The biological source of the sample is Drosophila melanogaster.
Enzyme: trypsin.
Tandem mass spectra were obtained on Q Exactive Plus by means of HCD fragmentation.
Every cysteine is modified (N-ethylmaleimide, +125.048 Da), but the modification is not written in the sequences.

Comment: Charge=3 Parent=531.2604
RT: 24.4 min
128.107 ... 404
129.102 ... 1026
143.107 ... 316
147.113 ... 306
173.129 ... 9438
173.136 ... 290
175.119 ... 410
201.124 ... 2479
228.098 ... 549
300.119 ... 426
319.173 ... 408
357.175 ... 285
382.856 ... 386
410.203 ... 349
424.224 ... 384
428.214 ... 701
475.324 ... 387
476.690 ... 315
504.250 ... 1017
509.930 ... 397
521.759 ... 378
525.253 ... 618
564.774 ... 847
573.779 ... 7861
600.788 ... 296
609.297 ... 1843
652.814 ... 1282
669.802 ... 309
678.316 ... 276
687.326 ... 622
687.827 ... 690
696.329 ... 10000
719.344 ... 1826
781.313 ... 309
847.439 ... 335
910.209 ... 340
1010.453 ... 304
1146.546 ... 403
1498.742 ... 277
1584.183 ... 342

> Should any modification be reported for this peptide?
None to report.

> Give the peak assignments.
[(175.119, "y1 +R"), (319.173, "y3 +GS"), (504.250, "y6 +GGA"), (719.344, "y9 +GSA"), (847.439, "y10 +K"), (424.224, "y10(2+)"), (525.253, "y12(2+) +SD"), (1146.546, "y13 +P"), (573.779, "y13(2+)"), (609.297, "y14(2+) +A"), (652.814, "y15(2+) +S"), (696.329, "y16(2+) +S"), (201.124, "b2 +SI"), (564.774, "y13-H2O(2+)"), (600.788, "y14-NH3(2+)"), (687.326, "y16-H2O(2+)"), (357.175, "b4-H2O"), (428.214, "b5-H2O"), (173.129, "a2"), (300.119, "int. PSD"), (687.827, "y16-H2O(2+) iso1")]

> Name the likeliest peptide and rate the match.
SISSAPSDKGSAGGAGSR (confidence 99%)

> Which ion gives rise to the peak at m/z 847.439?
The m/z 847.439 peak is y10, meaning the last 10 residues (KGSAGGAGSR), charge 1+.

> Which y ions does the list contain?
y1, y3, y6, y9, y10, y12, y13, y14, y15 and y16.

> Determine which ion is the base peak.
The peak at m/z 696.329 is the ion y16(2+), which here means the last 16 residues (SSAPSDKGSAGGAGSR), charge 2+.